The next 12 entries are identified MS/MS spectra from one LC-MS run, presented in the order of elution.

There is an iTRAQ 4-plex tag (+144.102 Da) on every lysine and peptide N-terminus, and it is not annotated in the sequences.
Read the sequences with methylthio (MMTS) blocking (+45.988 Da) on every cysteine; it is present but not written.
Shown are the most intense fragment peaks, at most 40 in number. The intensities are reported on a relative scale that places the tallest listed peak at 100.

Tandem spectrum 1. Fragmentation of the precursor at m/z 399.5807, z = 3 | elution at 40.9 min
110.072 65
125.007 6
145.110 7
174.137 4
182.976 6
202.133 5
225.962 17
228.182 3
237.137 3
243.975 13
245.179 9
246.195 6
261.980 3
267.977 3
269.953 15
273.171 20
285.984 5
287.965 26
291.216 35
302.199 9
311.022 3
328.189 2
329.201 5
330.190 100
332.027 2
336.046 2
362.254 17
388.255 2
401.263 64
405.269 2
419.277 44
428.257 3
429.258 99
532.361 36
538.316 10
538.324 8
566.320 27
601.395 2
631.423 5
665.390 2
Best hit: GAGVHVLGAK
Confidence: 0.99
Peak assignments: y1 291.216; y2 362.254; y3 419.277; y4 532.361; y5 631.423; b1 202.133; b2 273.171; b3 330.190; b4 429.258; b5 566.320; b6 665.390; y3-H2O 401.263; a1 174.137; a2 245.179; a3 302.199; a5 538.324; int VH 237.137; immonium H 110.072; cleaved tag 145.110

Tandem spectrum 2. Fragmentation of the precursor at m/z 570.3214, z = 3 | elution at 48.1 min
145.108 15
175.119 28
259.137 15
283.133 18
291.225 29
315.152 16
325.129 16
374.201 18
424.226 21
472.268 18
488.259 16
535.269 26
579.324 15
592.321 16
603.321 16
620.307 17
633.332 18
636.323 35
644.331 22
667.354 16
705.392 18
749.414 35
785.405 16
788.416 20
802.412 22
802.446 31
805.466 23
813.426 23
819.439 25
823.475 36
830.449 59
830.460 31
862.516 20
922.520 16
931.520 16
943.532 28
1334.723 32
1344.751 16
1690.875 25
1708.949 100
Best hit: RGFRGEIITTSATR
Confidence: 0.90
Peak assignments: y1 175.119; y6 636.323; y7 749.414; y8 862.516; y2-NH3 259.137; y12-NH3 1334.723; y12-H2O 2+ 667.354; b6-NH3 830.449; b7-NH3 943.532; b7-NH3 2+ 472.268; b9-NH3 2+ 579.324; b11-H2O 1344.751; parent 1708.949; cleaved tag 145.108

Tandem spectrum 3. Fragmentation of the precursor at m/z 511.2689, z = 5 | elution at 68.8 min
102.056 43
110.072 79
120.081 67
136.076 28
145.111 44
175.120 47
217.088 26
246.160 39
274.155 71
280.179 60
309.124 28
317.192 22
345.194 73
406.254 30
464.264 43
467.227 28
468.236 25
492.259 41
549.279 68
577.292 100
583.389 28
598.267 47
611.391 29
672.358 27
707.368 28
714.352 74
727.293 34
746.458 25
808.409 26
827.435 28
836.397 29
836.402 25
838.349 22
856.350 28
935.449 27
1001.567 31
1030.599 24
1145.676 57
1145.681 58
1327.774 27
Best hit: EAFGEGGGIERHEVIIHSEVSR
Confidence: 0.90
Peak assignments: y1 175.120; y5 577.292; y6 714.352; y7 827.435; b1 274.155; b2 345.194; b3 492.259; b4 549.279; a1 246.160; a2 317.192; a3 464.264; int IHSE 467.227; immonium E 102.056; immonium H 110.072; immonium F 120.081; cleaved tag 145.111

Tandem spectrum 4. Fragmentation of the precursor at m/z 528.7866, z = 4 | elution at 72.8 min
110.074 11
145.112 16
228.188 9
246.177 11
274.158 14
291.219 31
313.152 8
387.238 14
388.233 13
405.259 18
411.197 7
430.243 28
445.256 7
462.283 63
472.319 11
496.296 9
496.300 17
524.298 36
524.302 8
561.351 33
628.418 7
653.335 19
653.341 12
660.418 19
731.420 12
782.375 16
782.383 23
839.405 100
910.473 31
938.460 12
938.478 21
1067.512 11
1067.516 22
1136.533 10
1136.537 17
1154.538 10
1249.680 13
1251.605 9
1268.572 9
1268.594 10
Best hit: ELHEEGVESNLAVVGNK
Confidence: 0.99
Peak assignments: y1 291.219; y2 405.259; y3 462.283; y4 561.351; y5 660.418; b2 387.238; b3 524.298; b4 653.335; b5 782.383; b6 839.405; b7 938.478; b8 1067.512; b9 1154.538; b10 1268.594; y2-NH3 388.233; y3-NH3 445.256; b6-H2O 2+ 411.197; b9-H2O 1136.533; a3 496.300; a7 910.473; immonium H 110.074

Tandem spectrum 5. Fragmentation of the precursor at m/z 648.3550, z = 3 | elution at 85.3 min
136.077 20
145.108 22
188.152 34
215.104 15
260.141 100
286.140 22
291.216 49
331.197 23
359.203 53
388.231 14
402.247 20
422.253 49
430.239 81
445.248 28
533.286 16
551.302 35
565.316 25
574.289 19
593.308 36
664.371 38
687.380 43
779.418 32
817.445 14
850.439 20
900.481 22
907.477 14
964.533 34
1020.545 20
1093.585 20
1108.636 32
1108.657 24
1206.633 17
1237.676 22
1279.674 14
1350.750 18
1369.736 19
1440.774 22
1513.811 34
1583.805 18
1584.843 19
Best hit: DVAYLEGKDLEMK
Confidence: 0.99
Peak assignments: y1 291.216; y2 422.253; y3 551.302; y4 664.371; y5 779.418; y7 1108.636; y8 1237.676; y9 1350.750; y10 1513.811; y11 1584.843; b1 260.141; b2 359.203; b3 430.239; b4 593.308; b9 1279.674; y3-H2O 533.286; a3 402.247; int KD 388.231; int EGKD 574.289; immonium Y 136.077; cleaved tag 145.108

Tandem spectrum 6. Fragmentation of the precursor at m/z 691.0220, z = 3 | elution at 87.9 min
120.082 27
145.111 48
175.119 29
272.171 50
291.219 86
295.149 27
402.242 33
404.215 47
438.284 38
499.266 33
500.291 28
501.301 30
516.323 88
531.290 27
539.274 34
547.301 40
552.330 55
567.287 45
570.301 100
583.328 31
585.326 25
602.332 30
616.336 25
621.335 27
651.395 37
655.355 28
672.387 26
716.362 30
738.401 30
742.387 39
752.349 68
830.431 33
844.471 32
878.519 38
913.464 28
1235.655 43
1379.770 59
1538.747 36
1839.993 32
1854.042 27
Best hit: MQYANPNTEGAVVNFK
Confidence: 0.90
Peak assignments: y1 291.219; y2 438.284; y3 552.330; y4 651.395; y7 878.519; b2 404.215; b5 752.349; a3 539.274; immonium F 120.082; cleaved tag 145.111

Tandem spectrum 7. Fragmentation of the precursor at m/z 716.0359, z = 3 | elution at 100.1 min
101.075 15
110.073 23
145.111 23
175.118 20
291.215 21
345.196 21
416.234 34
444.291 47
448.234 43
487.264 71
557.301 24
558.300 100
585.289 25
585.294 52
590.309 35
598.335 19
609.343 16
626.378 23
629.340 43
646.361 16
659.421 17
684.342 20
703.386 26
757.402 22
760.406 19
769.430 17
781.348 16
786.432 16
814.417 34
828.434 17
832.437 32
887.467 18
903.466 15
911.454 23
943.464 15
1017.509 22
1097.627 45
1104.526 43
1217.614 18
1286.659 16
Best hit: AEAAAAQATLSNAEITWQR
Confidence: 0.99
Peak assignments: y1 175.118; y4 590.309; y5 703.386; y6 832.437; y7 903.466; y8 1017.509; y9 1104.526; y10 1217.614; b3 416.234; b4 487.264; b5 558.300; b6 629.340; b7 757.402; b8 828.434; y6-H2O 814.417; b9-H2O 911.454; cleaved tag 145.111

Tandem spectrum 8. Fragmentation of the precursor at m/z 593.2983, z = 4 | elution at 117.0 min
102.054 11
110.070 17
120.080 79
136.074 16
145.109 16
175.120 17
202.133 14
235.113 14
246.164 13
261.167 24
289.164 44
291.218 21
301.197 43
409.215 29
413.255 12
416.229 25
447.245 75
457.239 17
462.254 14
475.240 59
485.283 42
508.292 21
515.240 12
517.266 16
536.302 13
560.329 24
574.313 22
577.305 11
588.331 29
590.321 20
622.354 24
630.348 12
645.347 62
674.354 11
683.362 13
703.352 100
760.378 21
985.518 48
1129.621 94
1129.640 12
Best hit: GSWLDFEFDPKDHVYAR
Confidence: 0.99
Peak assignments: y1 175.120; y3 409.215; y4 508.292; y5 645.347; y6 760.378; y8 1129.621; b1 202.133; b2 289.164; b3 475.240; b4 588.331; b5 703.352; b3-H2O 457.239; a2 261.167; a3 447.245; a4 560.329; int DPK 485.283; immonium E 102.054; immonium H 110.070; immonium F 120.080; immonium Y 136.074; cleaved tag 145.109

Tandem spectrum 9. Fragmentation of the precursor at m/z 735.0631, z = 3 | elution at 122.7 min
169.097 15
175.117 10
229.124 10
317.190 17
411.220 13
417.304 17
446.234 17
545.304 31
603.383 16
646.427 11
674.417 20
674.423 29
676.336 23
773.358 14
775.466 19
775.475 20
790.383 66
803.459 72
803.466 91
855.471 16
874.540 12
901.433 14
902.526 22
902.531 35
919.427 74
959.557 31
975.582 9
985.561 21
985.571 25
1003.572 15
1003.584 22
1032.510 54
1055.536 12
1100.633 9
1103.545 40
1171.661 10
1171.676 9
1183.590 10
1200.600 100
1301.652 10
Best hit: KWAEVTPALENMVEAAR
Confidence: 0.99
Peak assignments: y1 175.117; y3 317.190; y4 446.234; y5 545.304; y6 676.336; y7 790.383; y8 919.427; y9 1032.510; y10 1103.545; y11 1200.600; y12 1301.652; b1 417.304; b2 603.383; b3 674.423; b4 803.466; b5 902.531; b6 1003.584; b7 1100.633; b8 1171.676; y7-NH3 773.358; y11-NH3 1183.590; b6-H2O 985.571; a3 646.427; a4 775.466; a5 874.540; a6 975.582; int PA 169.097; int PALE 411.220

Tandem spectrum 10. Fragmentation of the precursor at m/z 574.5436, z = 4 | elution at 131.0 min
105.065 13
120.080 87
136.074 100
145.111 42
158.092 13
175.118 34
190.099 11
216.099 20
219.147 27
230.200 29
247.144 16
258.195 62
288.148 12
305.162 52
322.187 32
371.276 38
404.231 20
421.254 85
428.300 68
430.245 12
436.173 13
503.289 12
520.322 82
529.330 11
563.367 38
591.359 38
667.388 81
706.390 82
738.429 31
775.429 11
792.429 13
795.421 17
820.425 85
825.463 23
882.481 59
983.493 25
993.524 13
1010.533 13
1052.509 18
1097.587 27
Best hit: LIGYDNYSQSQGSAFVVFR
Confidence: 0.99
Peak assignments: y1 175.118; y2 322.187; y3 421.254; y4 520.322; y5 667.388; y6 738.429; y7 825.463; y8 882.481; y9 1010.533; y10 1097.587; b1 258.195; b2 371.276; b3 428.300; b4 591.359; b5 706.390; b6 820.425; b7 983.493; y1-NH3 158.092; y2-NH3 305.162; y3-NH3 404.231; y4-NH3 503.289; y9-NH3 993.524; b8-H2O 1052.509; a1 230.200; a4 563.367; a6 792.429; int SQ 216.099; int FV-CO 219.147; int FV 247.144; immonium F 120.080; immonium Y 136.074; cleaved tag 145.111

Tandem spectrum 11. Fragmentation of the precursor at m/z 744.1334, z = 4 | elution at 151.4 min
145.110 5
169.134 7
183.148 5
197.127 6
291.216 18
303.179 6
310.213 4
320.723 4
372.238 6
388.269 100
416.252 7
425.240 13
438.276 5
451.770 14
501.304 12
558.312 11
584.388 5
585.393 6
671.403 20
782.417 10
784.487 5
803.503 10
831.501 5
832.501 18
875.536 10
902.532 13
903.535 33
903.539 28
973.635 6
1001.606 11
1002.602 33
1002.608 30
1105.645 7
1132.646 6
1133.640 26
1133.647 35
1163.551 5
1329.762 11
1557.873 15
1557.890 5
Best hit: VQWLIYDLPPAAEGIHEDGPLPDGAR
Confidence: 0.90
Peak assignments: y3 303.179; y8 782.417; y11 1163.551; b2 372.238; b4 671.403; b5 784.487; cleaved tag 145.110
Probable co-eluting peptide: KGPPYAVMPVIDPIVAGTGFSPVPK, 4+, precursor 743.19. Ions: y1 291.216; y2 388.269; y4 584.388; b5 831.501; b6 902.532; b7 1001.606; b8 1132.646

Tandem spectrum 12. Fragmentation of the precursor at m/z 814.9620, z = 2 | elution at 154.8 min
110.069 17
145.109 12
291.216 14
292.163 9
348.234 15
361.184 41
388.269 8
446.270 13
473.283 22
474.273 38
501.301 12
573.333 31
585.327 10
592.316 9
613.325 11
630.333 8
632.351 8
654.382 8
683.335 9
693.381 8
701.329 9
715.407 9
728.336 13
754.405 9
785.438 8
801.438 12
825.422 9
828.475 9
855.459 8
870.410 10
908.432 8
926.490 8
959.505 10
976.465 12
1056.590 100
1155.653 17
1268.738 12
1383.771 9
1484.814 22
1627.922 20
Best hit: TDLVPMILEGLQR
Confidence: 0.99
Peak assignments: y4 473.283; y6 715.407; y9 1056.590; y10 1155.653; y11 1268.738; y12 1383.771; b2 361.184; b3 474.273; b4 573.333; b6 801.438; a3 446.270; cleaved tag 145.109

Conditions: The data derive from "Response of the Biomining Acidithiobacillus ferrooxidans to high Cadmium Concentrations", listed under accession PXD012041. Source organism: Acidithiobacillus ferrooxidans ATCC 53993. The study asks how the biomining acidophile Acidithiobacillus ferrooxidans ATCC 53993 copes with high cadmium concentrations. Cells grown without cadmium, cells adapted to 100 mM CdSO4 and cells given a 60 min shock in 75 mM CdSO4 were compared by iTRAQ 4-plex quantitative proteomics. The three labelled samples were pooled into one mix, which was injected three times as technical replicates. Digestion protease: trypsin. The mass spectrometer was TripleTOF 5600.